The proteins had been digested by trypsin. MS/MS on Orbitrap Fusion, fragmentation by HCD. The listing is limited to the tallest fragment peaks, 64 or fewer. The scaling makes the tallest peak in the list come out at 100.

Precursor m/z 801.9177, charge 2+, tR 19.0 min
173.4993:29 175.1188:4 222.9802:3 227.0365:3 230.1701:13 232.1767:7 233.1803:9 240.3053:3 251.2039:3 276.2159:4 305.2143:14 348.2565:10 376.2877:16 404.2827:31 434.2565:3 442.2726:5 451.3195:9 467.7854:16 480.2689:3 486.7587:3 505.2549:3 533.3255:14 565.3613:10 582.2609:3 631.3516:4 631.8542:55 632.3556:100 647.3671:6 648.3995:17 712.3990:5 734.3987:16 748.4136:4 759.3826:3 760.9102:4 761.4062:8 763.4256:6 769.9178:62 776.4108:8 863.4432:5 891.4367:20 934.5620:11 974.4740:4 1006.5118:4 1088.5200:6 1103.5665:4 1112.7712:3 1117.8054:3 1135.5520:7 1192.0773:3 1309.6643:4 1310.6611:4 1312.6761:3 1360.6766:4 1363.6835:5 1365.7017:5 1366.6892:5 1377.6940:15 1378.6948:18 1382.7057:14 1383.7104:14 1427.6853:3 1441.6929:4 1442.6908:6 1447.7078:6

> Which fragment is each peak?
451.3195 y1, 565.3613 y2, 712.3990 y3, 404.2827 b1, 533.3255 b2, 647.3671 b3, 776.4108 b4, 891.4367 b5, 648.3995 y3-CH4SO, 763.4256 y4-CH4SO, 1006.5118 y6-CH4SO, 1135.5520 y7-CH4SO, 759.3826 b4-NH3, 974.4740 b6-CH4SO, 1088.5200 b7-CH4SO, 376.2877 a1, 748.4136 a4, 863.4432 a5, 769.9178 precursor-CH4SO++, 305.2143 tag ion

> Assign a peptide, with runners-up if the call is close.
1) (tmtpro)-VENEDM(ox)NK(tmtpro) - very high, 99%